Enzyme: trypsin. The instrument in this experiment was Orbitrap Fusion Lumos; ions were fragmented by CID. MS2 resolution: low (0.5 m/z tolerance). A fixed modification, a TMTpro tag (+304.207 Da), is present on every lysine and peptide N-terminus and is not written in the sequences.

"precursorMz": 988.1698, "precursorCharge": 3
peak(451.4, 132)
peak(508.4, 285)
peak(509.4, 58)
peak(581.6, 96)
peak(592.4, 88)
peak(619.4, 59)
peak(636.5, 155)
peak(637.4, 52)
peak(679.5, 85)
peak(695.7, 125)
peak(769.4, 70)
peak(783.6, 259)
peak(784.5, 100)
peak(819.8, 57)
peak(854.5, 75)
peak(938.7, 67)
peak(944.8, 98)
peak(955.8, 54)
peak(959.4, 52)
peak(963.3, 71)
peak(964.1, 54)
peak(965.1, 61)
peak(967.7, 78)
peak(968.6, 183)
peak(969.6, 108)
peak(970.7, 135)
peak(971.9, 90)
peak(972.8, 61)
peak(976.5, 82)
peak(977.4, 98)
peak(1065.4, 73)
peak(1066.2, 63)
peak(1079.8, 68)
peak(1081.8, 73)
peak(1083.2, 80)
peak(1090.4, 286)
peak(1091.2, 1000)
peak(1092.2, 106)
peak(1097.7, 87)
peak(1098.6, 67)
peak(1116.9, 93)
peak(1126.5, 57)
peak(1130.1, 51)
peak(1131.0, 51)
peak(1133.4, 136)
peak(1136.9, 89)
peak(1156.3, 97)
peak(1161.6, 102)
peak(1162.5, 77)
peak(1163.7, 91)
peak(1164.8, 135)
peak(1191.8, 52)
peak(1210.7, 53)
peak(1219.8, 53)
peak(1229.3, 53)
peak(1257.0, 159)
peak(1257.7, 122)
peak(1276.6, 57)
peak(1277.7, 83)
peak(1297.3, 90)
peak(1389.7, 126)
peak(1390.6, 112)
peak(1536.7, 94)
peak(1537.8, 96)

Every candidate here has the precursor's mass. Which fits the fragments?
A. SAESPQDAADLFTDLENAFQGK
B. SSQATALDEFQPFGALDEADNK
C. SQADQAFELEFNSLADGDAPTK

Final answer: A, SAESPQDAADLFTDLENAFQGK.

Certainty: firm
Explained peaks: 451.4 y1 | 508.4 y2 | 509.4 y2 isotope | 581.6 b9^2 | 592.4 b3 | 619.4 y3-17 | 636.5 y3 | 637.4 y3 isotope | 679.5 b4 | 695.7 b11^2 | 783.6 y4 | 784.5 y4 isotope | 854.5 y5 | 968.6 y6 | 969.6 y6 isotope | 1090.4 b18^2 or b8 | 1097.7 y7 | 1098.6 y7 isotope | 1161.6 b9 | 1162.5 b9 isotope | 1210.7 y8 | 1257.0 b21^2 | 1276.6 b10 | 1389.7 b11 | 1390.6 b11 isotope | 1536.7 b12 | 1537.8 b12 isotope